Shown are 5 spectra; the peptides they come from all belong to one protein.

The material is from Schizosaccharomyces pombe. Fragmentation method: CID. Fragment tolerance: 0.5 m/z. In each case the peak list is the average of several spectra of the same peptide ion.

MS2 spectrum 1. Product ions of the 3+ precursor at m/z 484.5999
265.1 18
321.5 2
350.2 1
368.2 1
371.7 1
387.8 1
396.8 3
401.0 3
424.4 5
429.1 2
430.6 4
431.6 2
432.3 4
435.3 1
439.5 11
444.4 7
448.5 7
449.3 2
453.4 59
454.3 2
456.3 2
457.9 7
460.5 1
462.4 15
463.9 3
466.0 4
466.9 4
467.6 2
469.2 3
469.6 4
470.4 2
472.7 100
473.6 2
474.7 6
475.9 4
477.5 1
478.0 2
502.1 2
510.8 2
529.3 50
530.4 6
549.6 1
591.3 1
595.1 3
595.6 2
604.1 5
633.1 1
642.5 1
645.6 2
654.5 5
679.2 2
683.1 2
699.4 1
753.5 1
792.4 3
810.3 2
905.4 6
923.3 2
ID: SGTIHVGTGLPPTSK
How sure: 0.99
Not ruled out: n/a
Annotation:
y(5)^2+: 265.1
y(8)^2+: 401.0
y(4): 432.3
b(10)-18^2+: 453.4
b(10)^2+: 462.4
y(5): 529.3
y(5) 13C: 530.4
y(12)^2+: 604.1
y(13)^2+: 654.5
b(9)-18: 792.4

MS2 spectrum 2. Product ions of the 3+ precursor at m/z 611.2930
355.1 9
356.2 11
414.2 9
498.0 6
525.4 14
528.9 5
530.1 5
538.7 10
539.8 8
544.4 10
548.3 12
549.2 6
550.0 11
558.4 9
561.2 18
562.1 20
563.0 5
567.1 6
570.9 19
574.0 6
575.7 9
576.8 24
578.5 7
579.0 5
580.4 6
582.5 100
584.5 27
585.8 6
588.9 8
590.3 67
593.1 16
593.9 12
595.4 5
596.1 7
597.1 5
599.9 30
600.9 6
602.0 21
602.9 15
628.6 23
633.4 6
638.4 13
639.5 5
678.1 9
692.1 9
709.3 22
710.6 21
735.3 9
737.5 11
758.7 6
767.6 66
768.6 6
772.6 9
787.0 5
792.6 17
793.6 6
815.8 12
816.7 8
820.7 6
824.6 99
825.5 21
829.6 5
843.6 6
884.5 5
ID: SPNDYDQQM(ox)VLHQIK
How sure: 0.99
Not ruled out: n/a
Annotation:
b(4): 414.2
y(4): 525.4
b(9)^2+: 548.3
y(9)^2+: 570.9
y(14)^3+: 582.5
y(10)^2+: 628.6
y(5): 638.4
y(5) 13C: 639.5
b(6): 692.1
y(6): 737.5
y(12)^2+: 767.6
b(13)^2+: 787.0
y(13)^2+: 824.6
b(14)^2+: 843.6
y(7): 884.5

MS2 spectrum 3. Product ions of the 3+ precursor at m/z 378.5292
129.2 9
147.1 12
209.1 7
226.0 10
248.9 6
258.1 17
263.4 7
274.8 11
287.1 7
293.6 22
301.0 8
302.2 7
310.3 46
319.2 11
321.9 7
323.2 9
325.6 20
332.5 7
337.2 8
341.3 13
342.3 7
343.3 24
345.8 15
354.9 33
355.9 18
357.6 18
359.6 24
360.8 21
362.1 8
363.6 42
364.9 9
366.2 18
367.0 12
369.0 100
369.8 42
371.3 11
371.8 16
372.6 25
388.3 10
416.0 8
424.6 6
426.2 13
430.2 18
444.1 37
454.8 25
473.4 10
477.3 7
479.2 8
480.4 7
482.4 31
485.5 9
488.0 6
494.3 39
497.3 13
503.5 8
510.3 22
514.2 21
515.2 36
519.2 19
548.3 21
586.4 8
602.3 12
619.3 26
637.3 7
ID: RSEAAAC(cam)IQK
How sure: 0.99
Not ruled out: n/a
Annotation:
y(1): 147.1
b(5)^2+ or y(2)-17: 258.1
b(6)^2+: 293.6
y(5)^2+: 310.3
y(6)^2+: 345.8
y(3): 388.3
b(4)-18: 426.2
b(8)^2+: 430.2
b(4): 444.1
b(9)^2+: 494.3
b(5): 515.2
y(4): 548.3
b(6): 586.4
y(5): 619.3

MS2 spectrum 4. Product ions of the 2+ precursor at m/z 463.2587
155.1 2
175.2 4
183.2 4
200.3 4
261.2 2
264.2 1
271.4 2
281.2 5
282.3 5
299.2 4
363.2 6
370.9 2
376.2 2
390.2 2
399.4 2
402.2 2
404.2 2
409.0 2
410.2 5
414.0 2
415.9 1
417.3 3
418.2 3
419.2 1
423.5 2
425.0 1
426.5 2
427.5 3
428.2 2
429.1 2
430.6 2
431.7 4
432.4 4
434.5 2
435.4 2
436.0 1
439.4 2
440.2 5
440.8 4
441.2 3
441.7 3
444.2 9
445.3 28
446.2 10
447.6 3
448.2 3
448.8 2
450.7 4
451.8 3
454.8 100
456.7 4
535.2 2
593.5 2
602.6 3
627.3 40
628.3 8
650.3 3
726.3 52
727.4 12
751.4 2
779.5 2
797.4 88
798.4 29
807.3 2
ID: KAVYTSTR
How sure: 0.99
Not ruled out: n/a
Annotation:
y(1): 175.2
b(2)-17: 183.2
b(3)-18: 281.2
b(3): 299.2
y(3): 363.2
b(4)-18: 444.2
b(4)-17: 445.3
y(5): 627.3
y(5) 13C: 628.3
b(6): 650.3
y(6): 726.3
y(6) 13C: 727.4
b(7): 751.4
y(7): 797.4
y(7) 13C: 798.4

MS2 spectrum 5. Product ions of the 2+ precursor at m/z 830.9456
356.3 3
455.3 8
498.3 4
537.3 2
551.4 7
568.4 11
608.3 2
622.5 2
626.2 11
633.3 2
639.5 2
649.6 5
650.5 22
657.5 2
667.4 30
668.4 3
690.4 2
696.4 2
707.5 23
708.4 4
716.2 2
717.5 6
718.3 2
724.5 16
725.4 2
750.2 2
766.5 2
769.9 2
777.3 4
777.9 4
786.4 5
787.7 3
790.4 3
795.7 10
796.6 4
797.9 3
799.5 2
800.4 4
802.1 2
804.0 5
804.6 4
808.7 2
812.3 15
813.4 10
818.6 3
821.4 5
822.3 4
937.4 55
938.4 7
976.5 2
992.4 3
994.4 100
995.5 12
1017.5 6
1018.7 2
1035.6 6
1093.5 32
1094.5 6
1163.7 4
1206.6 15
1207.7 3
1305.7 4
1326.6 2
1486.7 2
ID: NIQVIVGPTIQYC(cam)R
How sure: 0.99
Not ruled out: n/a
Annotation:
b(3): 356.3
b(4): 455.3
b(5)-17: 551.4
b(5): 568.4
y(4)-18: 608.3
y(4): 626.2
a(6): 639.5
b(6)-17: 650.5
b(6): 667.4
b(6) 13C: 668.4
a(7): 696.4
b(7)-17: 707.5
b(7)-17 13C: 708.4
y(12)^2+: 717.5
b(7): 724.5
b(7) 13C: 725.4
b(8): 821.4
y(7): 937.4
y(7) 13C: 938.4
y(8)-18: 976.5
y(8): 994.4
y(8) 13C: 995.5
b(10)-18: 1017.5
b(10): 1035.6
y(9): 1093.5
y(9) 13C: 1094.5
b(11): 1163.7
y(10): 1206.6
y(10) 13C: 1207.7
y(11): 1305.7
b(12): 1326.6
b(13): 1486.7

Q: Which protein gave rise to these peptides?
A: Myosin-1 (myo1, Q9Y7Z8).

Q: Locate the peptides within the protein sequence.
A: KAVYTSTR (29-36), SPNDYDQQMVLHQIK (618-632), RSEAAACIQK (741-750), NIQVIVGPTIQYCR (916-929), SGTIHVGTGLPPTSK (953-967).

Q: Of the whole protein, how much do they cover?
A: They cover 62 of 1217 residues (5%).